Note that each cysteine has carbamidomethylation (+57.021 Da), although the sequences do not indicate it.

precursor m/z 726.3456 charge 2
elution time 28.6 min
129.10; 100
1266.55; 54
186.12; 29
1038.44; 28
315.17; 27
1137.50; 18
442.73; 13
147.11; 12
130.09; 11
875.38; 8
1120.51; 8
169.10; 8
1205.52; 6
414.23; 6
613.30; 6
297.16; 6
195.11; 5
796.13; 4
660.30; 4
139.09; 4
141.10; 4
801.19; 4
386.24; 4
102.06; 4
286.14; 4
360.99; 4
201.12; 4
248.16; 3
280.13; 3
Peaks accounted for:
- imm E, 102.06
- y1-H2O, 129.10
- y1-NH3, 130.09
- y1, 147.11
- b2-NH3, 169.10
- b2, 186.12
- y2, 248.16
- b3-H2O, 297.16
- b3, 315.17
- b4, 414.23
- y5, 660.30
- y7, 875.38
- y8, 1038.44
- y9, 1137.50
- y10, 1266.55
Shortlist:
1. GKEVYTNFENTK and a sodium ion in place of a proton (+21.982 Da), position not fixed by the fragments (90%)
Protein: 2-hydroxyacyl-CoA dehydratase subunit D (fldB, A0A0B7GS50) | Protein positions: 419-430 | Neutral mass: 1450.677 Da

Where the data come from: Recorded for this sample: material: cell pellet. Cleaved with trypsin. The measurements were made on Q Exactive.